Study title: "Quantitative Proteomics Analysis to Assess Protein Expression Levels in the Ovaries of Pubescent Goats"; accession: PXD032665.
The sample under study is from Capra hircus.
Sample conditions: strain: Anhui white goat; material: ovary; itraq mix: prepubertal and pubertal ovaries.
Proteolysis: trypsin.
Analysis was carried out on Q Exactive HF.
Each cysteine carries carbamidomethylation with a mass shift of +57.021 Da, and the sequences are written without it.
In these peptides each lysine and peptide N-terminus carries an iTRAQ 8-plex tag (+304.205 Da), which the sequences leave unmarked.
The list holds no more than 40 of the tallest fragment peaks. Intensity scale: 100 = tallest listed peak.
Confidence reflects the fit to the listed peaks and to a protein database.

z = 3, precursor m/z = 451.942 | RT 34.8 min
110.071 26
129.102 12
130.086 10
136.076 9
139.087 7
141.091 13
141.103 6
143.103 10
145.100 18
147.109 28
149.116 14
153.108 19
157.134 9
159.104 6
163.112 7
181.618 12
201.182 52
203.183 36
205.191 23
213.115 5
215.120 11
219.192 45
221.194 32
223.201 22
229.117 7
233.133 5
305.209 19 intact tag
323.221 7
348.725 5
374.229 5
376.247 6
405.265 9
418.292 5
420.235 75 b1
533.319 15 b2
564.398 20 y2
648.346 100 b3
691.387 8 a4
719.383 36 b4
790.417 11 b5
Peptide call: DIDAALK
Estimated confidence: 95%
Elemental formula: C46[13C]14H104N14[15N]2O18 | Cleavages seen: 5 of 6 | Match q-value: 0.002 | Order not shown by the fragments: L6-K7